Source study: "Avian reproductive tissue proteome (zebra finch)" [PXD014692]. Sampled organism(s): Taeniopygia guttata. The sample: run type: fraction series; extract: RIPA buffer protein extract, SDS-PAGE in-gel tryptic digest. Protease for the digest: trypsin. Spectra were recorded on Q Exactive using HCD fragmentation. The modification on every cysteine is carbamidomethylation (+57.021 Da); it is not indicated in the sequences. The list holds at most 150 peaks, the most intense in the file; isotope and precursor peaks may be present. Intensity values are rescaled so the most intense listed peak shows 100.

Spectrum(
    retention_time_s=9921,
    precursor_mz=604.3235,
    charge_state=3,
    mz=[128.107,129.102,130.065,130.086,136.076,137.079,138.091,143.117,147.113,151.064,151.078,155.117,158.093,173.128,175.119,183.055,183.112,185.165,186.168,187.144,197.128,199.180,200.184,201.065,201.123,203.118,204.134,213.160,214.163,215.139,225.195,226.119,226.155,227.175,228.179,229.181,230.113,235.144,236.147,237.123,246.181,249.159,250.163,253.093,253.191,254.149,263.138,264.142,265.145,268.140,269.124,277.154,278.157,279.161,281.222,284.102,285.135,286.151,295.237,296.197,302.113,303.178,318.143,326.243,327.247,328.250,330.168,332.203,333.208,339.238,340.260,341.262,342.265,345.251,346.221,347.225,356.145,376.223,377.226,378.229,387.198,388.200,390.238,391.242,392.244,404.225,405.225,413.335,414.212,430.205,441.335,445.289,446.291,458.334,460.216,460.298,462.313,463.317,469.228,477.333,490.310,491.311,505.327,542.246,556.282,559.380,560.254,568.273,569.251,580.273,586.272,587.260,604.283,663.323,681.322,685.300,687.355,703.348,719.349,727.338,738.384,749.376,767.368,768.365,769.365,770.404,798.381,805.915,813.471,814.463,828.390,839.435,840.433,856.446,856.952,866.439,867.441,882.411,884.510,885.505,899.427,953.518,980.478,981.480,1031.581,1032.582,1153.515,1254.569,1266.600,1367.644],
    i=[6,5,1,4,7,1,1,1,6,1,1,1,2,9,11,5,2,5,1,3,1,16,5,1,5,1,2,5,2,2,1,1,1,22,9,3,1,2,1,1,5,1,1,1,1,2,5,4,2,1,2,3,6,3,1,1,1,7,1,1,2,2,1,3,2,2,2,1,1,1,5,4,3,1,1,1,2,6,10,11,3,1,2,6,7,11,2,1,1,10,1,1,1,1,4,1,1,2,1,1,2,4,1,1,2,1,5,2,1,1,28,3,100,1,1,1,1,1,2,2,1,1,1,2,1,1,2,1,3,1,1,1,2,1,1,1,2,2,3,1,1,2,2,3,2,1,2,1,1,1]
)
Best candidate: VTLDVN(+0.98)HFAPEELVVK (confidence 0.85)
Modified residues: deamidation on N6
Chemical formula: C83H131N19O26
Theoretical neutral mass: 1809.9513 Da
Share of listed intensity explained: 11%
Cleavages seen: 10 of 15
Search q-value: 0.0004
Observed mass: 1809.949 Da
Residues the ladder does not order: D4-H7, P10-E12
Ion assignments: 129.102 (y1-H2O); 130.086 (y1-NH3); 147.113 (y1); 173.128 (y3^2+); 183.112 (b2-H2O); 201.123 (b2); 246.181 (y2); 296.197 (b3-H2O); 345.251 (y3); 458.334 (y4); 749.376 (y13^2+); 813.471 (y7); 856.446 (y15^2+); 856.952 (y15^2+ isotope); 884.510 (y8); 980.478 (b9-H2O); 981.480 (b9-H2O isotope); 1031.581 (y9); 1032.582 (y9 isotope)